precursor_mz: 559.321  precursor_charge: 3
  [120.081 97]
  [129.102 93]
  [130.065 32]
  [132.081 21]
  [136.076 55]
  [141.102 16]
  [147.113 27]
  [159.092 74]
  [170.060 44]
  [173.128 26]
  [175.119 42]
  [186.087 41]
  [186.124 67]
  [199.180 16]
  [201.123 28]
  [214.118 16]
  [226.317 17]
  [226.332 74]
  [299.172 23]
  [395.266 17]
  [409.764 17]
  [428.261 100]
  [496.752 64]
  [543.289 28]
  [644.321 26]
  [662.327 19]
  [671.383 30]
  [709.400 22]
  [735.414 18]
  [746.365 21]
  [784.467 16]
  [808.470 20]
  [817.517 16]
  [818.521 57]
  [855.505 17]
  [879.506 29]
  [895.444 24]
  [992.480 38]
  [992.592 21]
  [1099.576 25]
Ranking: {"NVSLGNVLAVAYATKR": 0.90}
Explained intensity: 19%; Neutral mass: 1674.941 Da
Fragment matches:
Y immonium	136.076
y_1	175.119
a_2	186.124
b_2	214.118
y_6	709.400
y_7	808.470
y_8	879.506
y_9	992.592
Another precursor seems to contribute: WGFGMDEALKDPVGR/3 at m/z 559.94, with y_4 428.261, y_5 543.289, y_6 671.383, y_7 784.467, y_8 855.505, y_10 1099.576

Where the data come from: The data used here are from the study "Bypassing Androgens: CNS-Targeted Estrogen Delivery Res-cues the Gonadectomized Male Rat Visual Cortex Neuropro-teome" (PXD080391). The origin of the sample is Rattus norvegicus. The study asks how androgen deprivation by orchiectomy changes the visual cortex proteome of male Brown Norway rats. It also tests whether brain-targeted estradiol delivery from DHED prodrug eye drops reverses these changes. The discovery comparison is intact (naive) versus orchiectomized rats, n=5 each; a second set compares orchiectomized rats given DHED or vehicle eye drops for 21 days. The sample: strain: Brown Norway; material: visual cortex. Proteolysis was carried out with trypsin. Source instrument: Orbitrap Exploris 480.